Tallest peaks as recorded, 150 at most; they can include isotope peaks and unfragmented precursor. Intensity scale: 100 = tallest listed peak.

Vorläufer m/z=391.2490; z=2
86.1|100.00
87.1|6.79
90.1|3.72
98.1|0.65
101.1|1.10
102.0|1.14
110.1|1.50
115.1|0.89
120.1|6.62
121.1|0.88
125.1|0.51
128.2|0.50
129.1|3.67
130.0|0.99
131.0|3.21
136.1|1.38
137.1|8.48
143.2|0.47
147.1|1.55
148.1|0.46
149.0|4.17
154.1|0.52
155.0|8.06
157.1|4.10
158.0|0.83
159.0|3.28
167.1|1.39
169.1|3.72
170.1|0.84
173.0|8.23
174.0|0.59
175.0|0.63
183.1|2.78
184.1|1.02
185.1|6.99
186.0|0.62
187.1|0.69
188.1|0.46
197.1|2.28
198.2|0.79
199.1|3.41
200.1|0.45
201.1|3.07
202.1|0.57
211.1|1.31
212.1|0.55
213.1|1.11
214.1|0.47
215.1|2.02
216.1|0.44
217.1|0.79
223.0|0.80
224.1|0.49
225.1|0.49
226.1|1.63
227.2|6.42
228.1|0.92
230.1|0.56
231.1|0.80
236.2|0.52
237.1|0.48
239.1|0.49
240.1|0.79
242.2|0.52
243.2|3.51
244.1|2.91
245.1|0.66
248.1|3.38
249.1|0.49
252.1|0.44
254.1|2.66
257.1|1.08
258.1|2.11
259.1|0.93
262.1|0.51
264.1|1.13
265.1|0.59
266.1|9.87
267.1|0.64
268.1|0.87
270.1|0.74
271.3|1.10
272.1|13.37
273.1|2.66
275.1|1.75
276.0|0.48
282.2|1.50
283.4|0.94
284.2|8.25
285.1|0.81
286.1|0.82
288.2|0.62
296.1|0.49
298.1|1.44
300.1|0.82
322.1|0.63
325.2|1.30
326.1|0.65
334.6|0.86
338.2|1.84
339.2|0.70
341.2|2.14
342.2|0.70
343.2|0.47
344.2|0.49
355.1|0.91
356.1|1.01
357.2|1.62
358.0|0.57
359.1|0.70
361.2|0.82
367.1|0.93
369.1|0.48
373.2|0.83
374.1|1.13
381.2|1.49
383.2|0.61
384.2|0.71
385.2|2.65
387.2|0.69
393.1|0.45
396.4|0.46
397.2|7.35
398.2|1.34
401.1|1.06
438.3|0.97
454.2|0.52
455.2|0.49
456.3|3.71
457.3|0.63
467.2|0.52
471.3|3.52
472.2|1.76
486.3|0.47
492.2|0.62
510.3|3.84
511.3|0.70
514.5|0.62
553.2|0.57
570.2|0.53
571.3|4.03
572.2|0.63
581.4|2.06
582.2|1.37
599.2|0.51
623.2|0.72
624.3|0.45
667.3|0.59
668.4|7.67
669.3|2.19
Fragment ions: 155.0 = y1, 284.2 = y2, 397.2 = y3, 510.3 = y4, 581.4 = y5, 668.4 = y6, 201.1 = b2, 272.1 = b3, 385.2 = b4, 137.1 = y1-H2O, 266.1 = y2-H2O, 183.1 = b2-H2O, 254.1 = b3-H2O, 173.0 = a2, 398.2 = y3 isotope, 511.3 = y4 isotope, 669.3 = y6 isotope
Candidate peptides:
1. ISAIIEK[Label:13C(6)15N(2)], near certain
Monoisotopic mass: 780.4837 Da | Neutral mass: 780.483 Da

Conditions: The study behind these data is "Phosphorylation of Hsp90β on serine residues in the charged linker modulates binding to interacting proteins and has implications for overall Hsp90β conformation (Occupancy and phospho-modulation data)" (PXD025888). The specimen is from Homo sapiens. For these measurements the instrument was Orbitrap Fusion. MS2 resolution: low (0.5 m/z tolerance).